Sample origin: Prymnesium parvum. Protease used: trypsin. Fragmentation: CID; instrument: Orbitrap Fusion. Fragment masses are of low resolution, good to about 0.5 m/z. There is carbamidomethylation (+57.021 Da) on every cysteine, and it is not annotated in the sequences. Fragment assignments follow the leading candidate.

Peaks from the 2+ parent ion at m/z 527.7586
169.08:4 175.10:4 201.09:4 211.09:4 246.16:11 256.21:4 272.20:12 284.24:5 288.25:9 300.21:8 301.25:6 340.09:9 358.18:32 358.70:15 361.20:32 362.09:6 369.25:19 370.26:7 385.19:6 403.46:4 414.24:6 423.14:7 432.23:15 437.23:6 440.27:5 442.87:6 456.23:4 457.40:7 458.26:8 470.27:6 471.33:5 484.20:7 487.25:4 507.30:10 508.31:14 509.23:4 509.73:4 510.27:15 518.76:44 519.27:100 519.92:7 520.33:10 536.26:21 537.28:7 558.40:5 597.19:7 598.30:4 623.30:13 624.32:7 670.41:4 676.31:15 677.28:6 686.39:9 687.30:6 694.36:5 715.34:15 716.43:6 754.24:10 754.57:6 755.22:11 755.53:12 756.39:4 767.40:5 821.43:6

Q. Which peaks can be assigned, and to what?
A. [(175.10, "y1"), (211.09, "b2"), (246.16, "y2"), (340.09, "b3"), (358.18, "y7 2+"), (361.20, "y3"), (362.09, "y3 isotope"), (432.23, "y4"), (437.23, "b4"), (508.31, "a5"), (518.76, "precursor-H2O 2+"), (519.27, "y5"), (536.26, "b5"), (537.28, "b5 isotope"), (623.30, "b6"), (624.32, "b6 isotope"), (676.31, "b7-H2O"), (694.36, "b7"), (715.34, "y7"), (716.43, "y7 isotope")]

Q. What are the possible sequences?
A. (pyro)-QVEPVSADAR
Confidence in the match: high, 99%